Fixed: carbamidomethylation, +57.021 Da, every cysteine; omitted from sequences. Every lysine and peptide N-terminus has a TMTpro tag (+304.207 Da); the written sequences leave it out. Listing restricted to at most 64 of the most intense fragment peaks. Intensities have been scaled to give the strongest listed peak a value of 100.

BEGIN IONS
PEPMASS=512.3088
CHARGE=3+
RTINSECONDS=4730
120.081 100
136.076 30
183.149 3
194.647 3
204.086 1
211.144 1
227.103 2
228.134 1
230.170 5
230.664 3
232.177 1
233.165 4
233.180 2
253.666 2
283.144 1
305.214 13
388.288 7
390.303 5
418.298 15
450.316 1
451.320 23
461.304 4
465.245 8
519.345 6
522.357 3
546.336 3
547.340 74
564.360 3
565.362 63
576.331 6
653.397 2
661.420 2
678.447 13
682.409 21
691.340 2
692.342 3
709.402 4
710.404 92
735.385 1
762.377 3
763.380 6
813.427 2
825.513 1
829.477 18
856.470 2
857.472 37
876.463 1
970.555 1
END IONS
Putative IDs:
#1 LEYFINK (very high, 99%)
Modifications: only the fixed ones
Mass error: -0.4 ppm
Share of listed intensity explained: 85%
Bond coverage: 6 of 6
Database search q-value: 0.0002
Protein: Ryanodine receptor 2 (Ryr2, B0LPN4)
Protein's organism: Rattus norvegicus
Neutral mass: 1533.905 Da
Peak annotations:
imm. F: 120.081
imm. Y: 136.076
internal-IN: 228.134
whole tag: 305.214
a1: 390.303
b1: 418.298
y1: 451.320
a2: 519.345
b2: 547.340
y2: 565.362
y3-17: 661.420
y3: 678.447
a3: 682.409
b3: 710.404
y4: 825.513
a4: 829.477
b4: 857.472
b5: 970.555

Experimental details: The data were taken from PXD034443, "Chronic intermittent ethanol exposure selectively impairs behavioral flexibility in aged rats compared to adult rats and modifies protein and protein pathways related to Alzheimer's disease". Organism of origin: Rattus norvegicus. Experimental condition: material: hippocampus; time: young adult (8 weeks old at start); tmt mix: ethanol gavage and water gavage rats; fraction: 17. The protease here was trypsin. Instrument for these spectra: Q Exactive HF.